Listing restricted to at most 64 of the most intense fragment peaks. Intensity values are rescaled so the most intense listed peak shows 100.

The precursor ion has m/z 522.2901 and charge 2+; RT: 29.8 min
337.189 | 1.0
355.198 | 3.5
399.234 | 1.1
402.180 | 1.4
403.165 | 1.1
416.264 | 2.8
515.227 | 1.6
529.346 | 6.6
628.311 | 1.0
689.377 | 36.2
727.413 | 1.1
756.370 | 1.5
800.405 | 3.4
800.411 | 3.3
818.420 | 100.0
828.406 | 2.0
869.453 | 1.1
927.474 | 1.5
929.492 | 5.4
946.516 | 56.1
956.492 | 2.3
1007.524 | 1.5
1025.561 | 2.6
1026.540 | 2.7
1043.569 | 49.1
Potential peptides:
1. PKEC(cam)LQIR | 99%
Matched intensity: 94%
Fragment matches: [(416.264, "y3"), (529.346, "y4"), (689.377, "y5"), (818.420, "y6"), (946.516, "y7"), (355.198, "b3"), (515.227, "b4"), (628.311, "b5"), (756.370, "b6"), (869.453, "b7"), (399.234, "y3-NH3"), (800.411, "y6-H2O"), (929.492, "y7-NH3"), (337.189, "b3-H2O"), (1043.569, "prec"), (402.180, "int. C(cam)LQ"), (403.165, "int. EC(cam)L")]

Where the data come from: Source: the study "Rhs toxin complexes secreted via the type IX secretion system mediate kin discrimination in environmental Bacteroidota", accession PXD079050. The biological source of the sample is Chryseobacterium nematophagum. The peptides result from digestion with trypsin. Which instrument? timsTOF HT.